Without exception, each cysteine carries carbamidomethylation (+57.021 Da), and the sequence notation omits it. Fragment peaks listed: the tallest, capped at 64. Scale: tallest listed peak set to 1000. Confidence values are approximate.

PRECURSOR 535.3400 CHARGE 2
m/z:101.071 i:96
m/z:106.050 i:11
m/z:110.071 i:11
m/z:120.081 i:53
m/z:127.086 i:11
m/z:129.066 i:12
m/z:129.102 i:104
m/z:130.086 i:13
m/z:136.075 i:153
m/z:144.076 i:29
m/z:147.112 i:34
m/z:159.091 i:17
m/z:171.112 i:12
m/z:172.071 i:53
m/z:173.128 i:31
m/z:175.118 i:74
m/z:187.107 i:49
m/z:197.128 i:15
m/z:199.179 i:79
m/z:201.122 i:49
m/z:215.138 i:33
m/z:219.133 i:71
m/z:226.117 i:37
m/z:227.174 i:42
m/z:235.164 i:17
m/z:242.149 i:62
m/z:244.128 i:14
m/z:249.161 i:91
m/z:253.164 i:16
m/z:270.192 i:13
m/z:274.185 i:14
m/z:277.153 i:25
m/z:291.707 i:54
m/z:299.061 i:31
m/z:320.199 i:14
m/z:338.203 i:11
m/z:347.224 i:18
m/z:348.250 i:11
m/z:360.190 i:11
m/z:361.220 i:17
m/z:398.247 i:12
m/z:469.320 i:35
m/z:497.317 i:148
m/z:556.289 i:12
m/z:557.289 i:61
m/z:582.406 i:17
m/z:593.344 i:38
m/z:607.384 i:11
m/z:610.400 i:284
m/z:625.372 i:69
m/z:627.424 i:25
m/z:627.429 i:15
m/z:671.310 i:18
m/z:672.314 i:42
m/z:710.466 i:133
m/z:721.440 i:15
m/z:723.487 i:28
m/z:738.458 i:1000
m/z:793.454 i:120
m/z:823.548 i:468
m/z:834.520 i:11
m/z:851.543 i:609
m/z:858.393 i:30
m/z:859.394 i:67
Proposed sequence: IRQVLQLLS 99%
PTMs: none
Chemical formula: C48H88N14O13
Calculated mass: 1068.6655 Da
Precursor error: -0.1 ppm
Backbone bonds with an ion: 7 of 8
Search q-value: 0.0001
Species: Homo sapiens
Neutral mass: 1068.665 Da
Residues the ladder does not order: I1-R2
Annotation:
101.071: imm Q
106.050: y1
199.179: int(LL-CO)
201.122: y2-H2O
219.133: y2
227.174: int(LL)
242.149: int(LQ)
249.161: b4²⁺
253.164: b2-NH3
270.192: b2
361.220: b6-NH3²⁺
398.247: b3
469.320: a4
497.317: b4
582.406: a5
610.400: b5
710.466: a6
721.440: b6-NH3
738.458: b6
823.548: a7
834.520: b7-NH3
851.543: b7

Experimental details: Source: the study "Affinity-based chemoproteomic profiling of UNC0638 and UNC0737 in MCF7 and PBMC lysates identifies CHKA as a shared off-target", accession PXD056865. The specimen is from Homo sapiens. Recorded for this sample: strain: peripheral blood mononuclear cells; material: whole cell lysate; extract: affinity pull-down on immobilised UNC0965 (biotinylated UNC0638). Protease used: trypsin. The instrument was Q Exactive. Fragment m/z values are singly charged equivalents where a charge could be assigned, and as recorded otherwise.